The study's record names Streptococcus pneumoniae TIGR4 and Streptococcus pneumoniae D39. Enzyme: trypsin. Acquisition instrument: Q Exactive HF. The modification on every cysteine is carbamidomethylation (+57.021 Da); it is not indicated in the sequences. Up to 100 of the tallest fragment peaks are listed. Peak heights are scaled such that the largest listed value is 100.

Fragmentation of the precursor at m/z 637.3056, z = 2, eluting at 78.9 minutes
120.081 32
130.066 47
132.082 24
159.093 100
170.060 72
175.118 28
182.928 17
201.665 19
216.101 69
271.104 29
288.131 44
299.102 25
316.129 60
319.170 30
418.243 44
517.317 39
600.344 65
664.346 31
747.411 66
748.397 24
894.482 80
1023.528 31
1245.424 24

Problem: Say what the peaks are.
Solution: 120.081 immonium F; 159.093 immonium W; 175.118 y1; 288.131 a2; 316.129 b2; 319.170 y3; 418.243 y4; 517.317 y5; 600.344 y6-CH4SO; 664.346 y6; 747.411 y7-CH4SO; 894.482 y8-CH4SO; 1023.528 y9-CH4SO

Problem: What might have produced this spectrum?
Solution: WEFFM[+15.9949]VVSGR [0.99]

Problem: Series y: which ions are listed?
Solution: y1, y3, y4, y5 and y6.